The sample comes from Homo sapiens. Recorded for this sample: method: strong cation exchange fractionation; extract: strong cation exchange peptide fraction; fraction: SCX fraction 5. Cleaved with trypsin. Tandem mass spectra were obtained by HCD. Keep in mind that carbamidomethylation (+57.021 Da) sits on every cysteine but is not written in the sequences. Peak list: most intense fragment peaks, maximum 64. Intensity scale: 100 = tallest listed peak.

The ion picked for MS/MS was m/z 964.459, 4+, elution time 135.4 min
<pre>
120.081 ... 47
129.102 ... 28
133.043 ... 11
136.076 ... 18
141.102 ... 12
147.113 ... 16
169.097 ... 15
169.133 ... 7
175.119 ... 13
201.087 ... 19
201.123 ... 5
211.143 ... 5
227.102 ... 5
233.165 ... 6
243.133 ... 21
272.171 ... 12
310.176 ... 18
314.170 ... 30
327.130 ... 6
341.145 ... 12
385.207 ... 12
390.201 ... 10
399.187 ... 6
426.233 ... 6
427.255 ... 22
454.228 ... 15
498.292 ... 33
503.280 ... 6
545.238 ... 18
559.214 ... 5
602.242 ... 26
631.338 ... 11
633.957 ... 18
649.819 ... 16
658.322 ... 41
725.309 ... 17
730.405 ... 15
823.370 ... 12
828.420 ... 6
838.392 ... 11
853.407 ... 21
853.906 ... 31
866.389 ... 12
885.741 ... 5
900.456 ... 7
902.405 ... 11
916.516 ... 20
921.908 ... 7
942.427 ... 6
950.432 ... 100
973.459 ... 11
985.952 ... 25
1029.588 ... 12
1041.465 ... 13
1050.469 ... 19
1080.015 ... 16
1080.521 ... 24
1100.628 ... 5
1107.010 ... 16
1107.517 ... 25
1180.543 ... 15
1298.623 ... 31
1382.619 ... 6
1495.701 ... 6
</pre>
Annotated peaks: y1 +K at 147.113 | y2 +Y at 310.176 | y7 at 973.459 | y10 +PLD at 1298.623 | y10++ at 649.819 | y15++ at 866.389 | y17++ +PA at 950.432 | y17+++ at 633.957 | y18++ +A at 985.952 | y19++ +E at 1050.469 | y20++ +L at 1107.010 | y21++ +F at 1180.543 | b2 +AE at 201.087 | b3 +I at 314.170 | b4 +L at 427.255 | b5 +A at 498.292 | b6 +C at 658.322 | b13 at 1382.619 | b14 +L at 1495.701 | y1-H2O at 129.102 | y19-H2O++ at 1041.465 | internal AP-CO at 141.102 | internal AP at 169.097 | internal PL at 211.143 | internal EI at 243.133 | internal DPN at 327.130 | internal FLE at 390.201 | internal PVSD at 399.187 | imm. F at 120.081 | imm. C(cam) at 133.043 | imm. Y at 136.076 | y20++ isotope at 1107.517
Match: AEILACPVSDPNDLFLEAPASGSSDPLDFQHHNYK (confidence 0.90)
Elemental formula: C170H252N44O57S | Calculated mass: 3853.7894 Da | Backbone bonds with an ion: 16 of 34 | Protein match: Probable carboxypeptidase X1 (CPXM1, Q96SM3) | Taxon: Homo sapiens | Observed mass: 3853.807 Da